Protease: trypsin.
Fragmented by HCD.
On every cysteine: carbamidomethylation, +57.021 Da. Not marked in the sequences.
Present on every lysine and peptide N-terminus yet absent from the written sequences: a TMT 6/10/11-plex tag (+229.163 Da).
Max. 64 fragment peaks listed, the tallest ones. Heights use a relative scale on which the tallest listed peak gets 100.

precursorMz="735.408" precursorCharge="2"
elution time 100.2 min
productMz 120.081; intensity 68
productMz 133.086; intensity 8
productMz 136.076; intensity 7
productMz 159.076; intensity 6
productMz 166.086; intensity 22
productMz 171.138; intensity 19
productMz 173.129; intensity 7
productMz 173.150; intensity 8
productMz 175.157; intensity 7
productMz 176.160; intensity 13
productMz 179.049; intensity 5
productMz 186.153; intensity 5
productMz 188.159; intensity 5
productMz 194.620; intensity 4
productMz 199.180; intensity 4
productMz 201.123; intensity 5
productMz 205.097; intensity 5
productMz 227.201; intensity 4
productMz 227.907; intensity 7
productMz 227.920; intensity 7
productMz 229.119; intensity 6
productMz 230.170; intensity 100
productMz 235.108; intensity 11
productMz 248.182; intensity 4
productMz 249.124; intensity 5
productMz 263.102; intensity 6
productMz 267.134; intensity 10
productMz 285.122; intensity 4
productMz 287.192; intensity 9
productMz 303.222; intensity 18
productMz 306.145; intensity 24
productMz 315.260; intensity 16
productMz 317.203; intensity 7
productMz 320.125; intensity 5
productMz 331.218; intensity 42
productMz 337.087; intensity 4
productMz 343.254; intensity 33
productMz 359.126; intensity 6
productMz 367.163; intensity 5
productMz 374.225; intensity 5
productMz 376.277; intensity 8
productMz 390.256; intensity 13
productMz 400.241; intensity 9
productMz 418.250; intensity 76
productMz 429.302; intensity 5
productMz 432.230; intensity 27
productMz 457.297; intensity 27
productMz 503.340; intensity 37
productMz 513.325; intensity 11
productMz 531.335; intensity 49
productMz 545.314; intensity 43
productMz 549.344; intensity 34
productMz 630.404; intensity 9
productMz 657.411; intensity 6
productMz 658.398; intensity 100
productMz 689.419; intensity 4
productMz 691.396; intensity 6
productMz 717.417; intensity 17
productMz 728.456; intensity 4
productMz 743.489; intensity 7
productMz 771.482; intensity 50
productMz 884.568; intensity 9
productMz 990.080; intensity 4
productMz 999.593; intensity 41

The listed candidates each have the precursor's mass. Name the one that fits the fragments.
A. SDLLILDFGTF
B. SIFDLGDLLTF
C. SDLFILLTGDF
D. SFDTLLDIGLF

Option: A; peptide: SDLLILDFGTF. Matching the b and y ions to the spectrum gives 9 for A, 3 for B, 4 for C and 2 for D.

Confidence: 0.99
Identified fragments: immonium F 120.081 | y1 166.086 | whole tag 230.170 | y2-H2O 249.124 | y2 267.134 | y3-H2O 306.145 | b1 317.203 | internal-DFG 320.125 | b2 432.230 | b3 545.314 | a4 630.404 | b4 658.398 | a5 743.489 | b5 771.482 | b6 884.568 | b7 999.593